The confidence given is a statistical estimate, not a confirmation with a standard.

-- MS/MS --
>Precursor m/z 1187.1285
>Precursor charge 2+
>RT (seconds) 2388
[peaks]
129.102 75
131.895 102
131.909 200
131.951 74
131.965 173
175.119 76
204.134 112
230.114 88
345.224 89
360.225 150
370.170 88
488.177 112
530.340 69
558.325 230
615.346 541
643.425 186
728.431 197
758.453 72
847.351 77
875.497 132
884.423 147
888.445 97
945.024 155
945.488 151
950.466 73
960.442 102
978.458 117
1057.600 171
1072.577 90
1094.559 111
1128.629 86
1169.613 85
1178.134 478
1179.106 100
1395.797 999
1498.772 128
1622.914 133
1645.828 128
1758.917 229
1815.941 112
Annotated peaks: 175.119 y1 +R, 345.224 y3 +GL, 530.340 y5 +GK, 643.425 y6 +L, 758.453 y7 +D, 1057.600 y10 +GLE, 1128.629 y11 +A, 1395.797 y14 +PIG, 1622.914 y17 +GGL, 1072.577 y22^2, 230.114 b2 +TQ, 978.458 b10, 370.170 b4-H2O, 847.351 b9-H2O, 960.442 b10-H2O, 1178.134 precursor-H2O^2
Candidates, best first:
- TQSAFSEGGLPIGAGLEDLGKGLR	strong
Mods: none
Formula: C103H169N29O35
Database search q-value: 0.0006
Neutral mass: 2372.242 Da
Stretches of unproven order: T1-Q2, S3-E7, G8-L10, P11-G13, G15-E17, G20-K21, G22-L23

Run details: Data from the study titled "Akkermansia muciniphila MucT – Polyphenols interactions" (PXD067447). Sample: Akkermansia muciniphila ATCC BAA-835. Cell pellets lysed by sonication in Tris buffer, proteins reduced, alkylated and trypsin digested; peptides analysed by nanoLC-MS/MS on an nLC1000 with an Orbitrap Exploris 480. The sample: strain: MucT (ATCC BAA-835); material: cells; medium: basal medium; treatment: vehicle control; time: 21 h. The peptides result from digestion with trypsin. Measured on Orbitrap Exploris 480 (HCD).